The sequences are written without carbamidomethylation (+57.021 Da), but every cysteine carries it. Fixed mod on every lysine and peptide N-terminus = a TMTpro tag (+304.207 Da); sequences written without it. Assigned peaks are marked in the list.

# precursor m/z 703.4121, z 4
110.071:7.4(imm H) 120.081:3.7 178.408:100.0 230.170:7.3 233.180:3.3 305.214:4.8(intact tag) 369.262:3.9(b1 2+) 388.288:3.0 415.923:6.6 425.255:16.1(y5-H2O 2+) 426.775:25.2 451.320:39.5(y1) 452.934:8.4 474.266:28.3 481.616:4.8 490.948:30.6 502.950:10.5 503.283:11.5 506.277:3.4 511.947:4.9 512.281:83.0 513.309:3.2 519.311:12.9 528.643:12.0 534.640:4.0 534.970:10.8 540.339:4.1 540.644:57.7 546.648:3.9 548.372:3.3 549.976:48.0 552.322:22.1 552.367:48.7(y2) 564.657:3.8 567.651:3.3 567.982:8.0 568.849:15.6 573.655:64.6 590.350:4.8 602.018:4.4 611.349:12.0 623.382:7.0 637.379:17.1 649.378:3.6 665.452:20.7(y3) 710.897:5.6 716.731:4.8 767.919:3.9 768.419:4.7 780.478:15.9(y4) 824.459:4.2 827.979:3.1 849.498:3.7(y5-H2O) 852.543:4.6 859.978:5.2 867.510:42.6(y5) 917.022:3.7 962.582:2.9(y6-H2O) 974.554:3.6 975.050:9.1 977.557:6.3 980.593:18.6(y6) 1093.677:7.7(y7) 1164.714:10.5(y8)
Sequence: KNGGLGHM[Oxidation]NIALLSDLTK
Posterior probability: 99%
Next best: nothing close
Modified residues: oxidation on M8 | Formula: C105[13C]21H215N27[15N]6O35S | Calculated mass: 2809.6306 Da | Precursor mass error: -4.0 ppm | Cleavages seen: 9 of 17 | Source protein: Thioredoxin-dependent peroxide reductase, mitochondrial (PRDX3, P30048) | Position in protein: 149-166 | Species: Homo sapiens | Order not fixed by the main ion series: N2-I10

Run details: Sample organism: Homo sapiens. Proteins were proteolysed with trypsin. Measured on Orbitrap Fusion Lumos (HCD).